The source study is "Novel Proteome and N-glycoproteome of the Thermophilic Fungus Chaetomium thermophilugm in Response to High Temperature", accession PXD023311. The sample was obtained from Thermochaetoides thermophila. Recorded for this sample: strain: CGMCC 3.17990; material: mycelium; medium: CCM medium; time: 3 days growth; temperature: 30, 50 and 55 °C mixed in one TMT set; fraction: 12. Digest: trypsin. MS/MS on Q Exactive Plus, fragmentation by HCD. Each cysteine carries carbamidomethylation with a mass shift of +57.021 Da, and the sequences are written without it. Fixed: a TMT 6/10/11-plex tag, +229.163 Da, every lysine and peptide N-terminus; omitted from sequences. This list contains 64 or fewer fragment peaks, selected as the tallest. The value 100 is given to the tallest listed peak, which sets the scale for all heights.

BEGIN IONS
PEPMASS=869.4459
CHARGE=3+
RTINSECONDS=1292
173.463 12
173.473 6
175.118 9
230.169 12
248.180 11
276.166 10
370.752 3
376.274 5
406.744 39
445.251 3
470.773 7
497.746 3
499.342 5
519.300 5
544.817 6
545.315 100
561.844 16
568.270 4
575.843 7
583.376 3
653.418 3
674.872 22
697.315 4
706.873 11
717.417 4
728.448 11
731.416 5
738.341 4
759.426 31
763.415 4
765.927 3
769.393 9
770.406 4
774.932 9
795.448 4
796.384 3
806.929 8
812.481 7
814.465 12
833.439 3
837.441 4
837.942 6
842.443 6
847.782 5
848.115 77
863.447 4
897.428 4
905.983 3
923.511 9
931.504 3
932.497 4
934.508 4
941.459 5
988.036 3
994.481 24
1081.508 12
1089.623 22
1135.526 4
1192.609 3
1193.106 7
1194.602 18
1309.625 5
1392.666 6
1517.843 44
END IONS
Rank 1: TIRPDQPIM[Oxidation]DLSPTVEETYR
Confidence in the match: secure, 99%
Modifications: oxidation on M9; Chemical formula: C110[13C]4H185N28[15N]O38S; Theoretical neutral mass: 2605.3261 Da; Mass error: -3.9 ppm; Explained intensity: 41%; Cleavages seen: 13 of 19; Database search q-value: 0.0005; From protein: ubiquitinyl hydrolase 1 (CTHT_0061210, G0SF90); Protein's organism: Chaetomium thermophilum; Observed mass: 2605.316 Da
Ions assigned: 848.115 = precursor-CH4SO(3+) | 406.744 = b5(2+) | 994.481 = y8 | 1194.602 = y10 | 1081.508 = y9 | 230.169 = intact tag | 706.873 = b10(2+) | 175.118 = y1 | 923.511 = b6-NH3 | 806.929 = b12(2+) | 575.843 = b8(2+) | 470.773 = b6(2+) | 812.481 = b5 | 1392.666 = y12-CH4SO | 519.300 = b7(2+) | 1309.625 = y11 | 863.447 = precursor-H2O(3+) | 795.448 = b5-NH3 | 568.270 = y4 | 763.415 = b11(2+) | 897.428 = y7 | 697.315 = y5 | 796.384 = y6 | 583.376 = b3-NH3 | 497.746 = y8(2+) | 905.983 = b14(2+)